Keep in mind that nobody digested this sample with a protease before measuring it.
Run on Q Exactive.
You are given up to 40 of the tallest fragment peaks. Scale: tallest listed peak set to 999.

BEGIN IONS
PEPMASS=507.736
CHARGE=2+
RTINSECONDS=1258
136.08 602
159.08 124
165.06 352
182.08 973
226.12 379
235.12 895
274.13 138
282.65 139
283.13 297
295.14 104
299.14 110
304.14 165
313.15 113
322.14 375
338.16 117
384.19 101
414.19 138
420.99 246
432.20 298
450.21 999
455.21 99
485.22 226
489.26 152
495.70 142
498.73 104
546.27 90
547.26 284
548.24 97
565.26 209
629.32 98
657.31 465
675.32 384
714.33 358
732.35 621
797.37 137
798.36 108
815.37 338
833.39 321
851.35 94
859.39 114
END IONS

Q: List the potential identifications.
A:
  HPSQPQGTY - 99%

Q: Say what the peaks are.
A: {"y1": 182.08, "y2": 283.13, "y5": 565.26, "b2": 235.12, "b4": 450.21, "b5": 547.26, "b5++": 274.13, "b6": 675.32, "b6++": 338.16, "b7": 732.35, "b8": 833.39, "y3-H2O": 322.14, "y8-H2O": 859.39, "b3-H2O": 304.14, "b4-H2O": 432.20, "b6-H2O": 657.31, "b7-H2O": 714.33, "b8-H2O": 815.37, "prec-H2O++": 498.73, "internal GT": 159.08, "internal QP": 226.12, "internal PSQ-H2O": 295.14, "internal PSQ": 313.15, "internal PQGT": 384.19, "imm(Y)": 136.08}

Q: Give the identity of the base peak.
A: What appears at m/z 450.21 is b4, namely the first 4 residues (HPSQ), charge 1+.

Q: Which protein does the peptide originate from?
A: Chromodomain-helicase-DNA-binding protein 7 (CHD7, Q9P2D1), residues 382 to 390.

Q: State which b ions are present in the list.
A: b2, b4, b5, b6, b7 and b8.